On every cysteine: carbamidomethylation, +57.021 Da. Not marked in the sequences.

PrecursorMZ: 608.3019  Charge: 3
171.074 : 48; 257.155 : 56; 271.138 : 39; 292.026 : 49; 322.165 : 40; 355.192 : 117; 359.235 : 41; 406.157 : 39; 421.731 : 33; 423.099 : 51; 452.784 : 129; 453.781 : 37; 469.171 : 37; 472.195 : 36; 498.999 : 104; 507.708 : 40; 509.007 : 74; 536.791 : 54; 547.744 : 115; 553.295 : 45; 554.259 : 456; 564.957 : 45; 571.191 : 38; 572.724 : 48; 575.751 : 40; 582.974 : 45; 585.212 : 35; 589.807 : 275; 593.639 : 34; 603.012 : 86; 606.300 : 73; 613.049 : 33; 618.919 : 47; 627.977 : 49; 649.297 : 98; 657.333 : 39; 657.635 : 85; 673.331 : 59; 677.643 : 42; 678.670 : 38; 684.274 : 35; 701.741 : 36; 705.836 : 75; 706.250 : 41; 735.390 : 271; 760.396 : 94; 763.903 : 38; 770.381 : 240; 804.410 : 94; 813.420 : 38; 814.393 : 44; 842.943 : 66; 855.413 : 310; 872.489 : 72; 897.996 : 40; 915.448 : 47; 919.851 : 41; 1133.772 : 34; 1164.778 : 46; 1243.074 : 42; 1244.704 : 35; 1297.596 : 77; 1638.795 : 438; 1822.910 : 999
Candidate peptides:
  IADLLSGEYDDENLKK | fairly high
Formula: C79H127N19O30; Precursor error: -8.6 ppm; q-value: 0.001; Source protein: Uncharacterized protein (CPM_0236, A0A1N5SL87); Location: 121-136; Protein's organism: Cuniculiplasma divulgatum; Precursor neutral mass: 1821.884 Da
Peak identities:
1822.910 precursor
1638.795 y14
855.413 y15^2
649.297 y11^2
1297.596 y11
705.836 y12^2

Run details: The origin of the sample is Cuniculiplasma divulgatum. Experimental condition: strain: S5 (JCM 30642T); material: cells; medium: modified DSMZ medium 88. Digestion enzyme: trypsin.